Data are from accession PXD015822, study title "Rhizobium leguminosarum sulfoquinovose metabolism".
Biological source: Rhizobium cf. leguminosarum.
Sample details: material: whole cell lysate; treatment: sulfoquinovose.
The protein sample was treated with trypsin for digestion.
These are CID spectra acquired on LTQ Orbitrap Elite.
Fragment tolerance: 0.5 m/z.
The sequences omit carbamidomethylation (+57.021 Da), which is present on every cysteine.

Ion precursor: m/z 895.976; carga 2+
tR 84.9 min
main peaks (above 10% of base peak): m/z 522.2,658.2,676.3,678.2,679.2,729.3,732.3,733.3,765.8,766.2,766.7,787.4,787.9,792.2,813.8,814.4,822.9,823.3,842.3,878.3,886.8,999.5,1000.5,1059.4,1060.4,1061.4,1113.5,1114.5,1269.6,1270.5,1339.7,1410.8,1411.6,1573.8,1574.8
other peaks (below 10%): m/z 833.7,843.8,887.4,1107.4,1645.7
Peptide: LGTHIPLPGLNPEAYAQ [very strong, 99%]
Modifications: none
Theoretical neutral mass: 1789.9363 Da
Explained intensity: 65%
Observed mass: 1789.937 Da
Annotation: 522.2 = b5, 678.2 = y6, 679.2 = y6 isotope, 732.3 = b7, 733.3 = b7 isotope, 787.9 = b15++, 792.2 = y7, 822.9 = b16++, 886.8 = precursor-H2O++, 999.5 = b10, 1000.5 = b10 isotope, 1059.4 = y10, 1060.4 = y10 isotope, 1113.5 = b11, 1114.5 = b11 isotope, 1269.6 = y12, 1270.5 = y12 isotope, 1339.7 = b13, 1410.8 = b14, 1573.8 = b15, 1574.8 = b15 isotope